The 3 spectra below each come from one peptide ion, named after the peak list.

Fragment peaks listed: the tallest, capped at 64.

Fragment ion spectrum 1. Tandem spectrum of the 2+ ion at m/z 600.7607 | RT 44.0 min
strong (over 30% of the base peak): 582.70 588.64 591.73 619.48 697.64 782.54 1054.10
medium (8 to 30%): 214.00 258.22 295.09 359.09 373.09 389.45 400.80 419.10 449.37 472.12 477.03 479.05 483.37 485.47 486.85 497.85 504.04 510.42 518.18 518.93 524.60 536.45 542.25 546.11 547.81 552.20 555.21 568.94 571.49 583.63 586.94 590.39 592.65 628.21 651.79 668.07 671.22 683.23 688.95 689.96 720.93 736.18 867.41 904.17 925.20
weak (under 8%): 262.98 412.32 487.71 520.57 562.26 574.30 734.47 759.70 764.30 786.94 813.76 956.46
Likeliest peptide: [+42.0106]-SDC[+71.0371]YTELEK
Confidence in the match: 90%
Runners-up: none
Species: Homo sapiens
Explained peaks: 419.10 -> b3, 518.18 -> y4, 536.45 -> y8 2+, 591.73 -> prec-H2O 2+, 619.48 -> y5, 683.23 -> b5, 764.30 -> y6-H2O, 782.54 -> y6, 925.20 -> b7, 956.46 -> y7, 1054.10 -> b8

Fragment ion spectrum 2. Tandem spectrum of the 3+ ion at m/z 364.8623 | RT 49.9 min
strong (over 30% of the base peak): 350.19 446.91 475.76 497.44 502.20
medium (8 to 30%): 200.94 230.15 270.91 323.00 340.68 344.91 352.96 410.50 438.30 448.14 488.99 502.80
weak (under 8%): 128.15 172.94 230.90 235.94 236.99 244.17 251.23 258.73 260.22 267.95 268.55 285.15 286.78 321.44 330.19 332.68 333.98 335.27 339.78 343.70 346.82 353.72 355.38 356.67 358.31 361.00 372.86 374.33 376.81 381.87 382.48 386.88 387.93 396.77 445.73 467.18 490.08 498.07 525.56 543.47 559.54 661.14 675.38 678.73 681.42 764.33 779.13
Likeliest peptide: SPESPFTVTK
Confidence in the match: 90%
Runners-up: none
Elemental formula: C49H77N11O17
Backbone bonds with an ion: 2 of 9
Species: Homo sapiens
Explained peaks: 230.15 -> y2-H2O, 323.00 -> b6 2+, 346.82 -> y6 2+

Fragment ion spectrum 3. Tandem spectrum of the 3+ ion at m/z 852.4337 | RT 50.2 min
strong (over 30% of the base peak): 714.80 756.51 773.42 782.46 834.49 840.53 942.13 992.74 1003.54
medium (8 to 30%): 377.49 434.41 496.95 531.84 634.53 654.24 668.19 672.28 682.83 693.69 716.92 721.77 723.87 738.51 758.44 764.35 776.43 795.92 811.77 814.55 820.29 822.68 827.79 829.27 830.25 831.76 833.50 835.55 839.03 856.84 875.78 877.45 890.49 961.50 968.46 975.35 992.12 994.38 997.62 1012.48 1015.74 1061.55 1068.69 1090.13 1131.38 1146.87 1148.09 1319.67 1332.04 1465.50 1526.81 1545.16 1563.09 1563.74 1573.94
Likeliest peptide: VVTTMATMPTATASTVPSSSTVGTTR
Confidence in the match: 90%
Runners-up: none
Elemental formula: C105H183N29O40S2
Backbone bonds with an ion: 5 of 25
Species: Homo sapiens
Explained peaks: 377.49 -> y3, 434.41 -> y4, 496.95 -> y10 2+, 634.53 -> y6, 682.83 -> b14 2+, 773.42 -> b16-H2O 2+, 782.46 -> b16 2+, 961.50 -> b20 2+, 992.74 -> y10, 1012.48 -> y21 2+ or b21 2+, 1061.55 -> b22 2+, 1090.13 -> b23 2+, 1563.74 -> b16

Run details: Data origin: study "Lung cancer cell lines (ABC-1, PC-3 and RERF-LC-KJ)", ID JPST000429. The sample originates from Homo sapiens. For digestion, trypsin was used. The mass spectrometer used was LTQ Orbitrap, with CID as the fragmentation method. Low-resolution MS/MS; allow 0.5 m/z on fragment masses.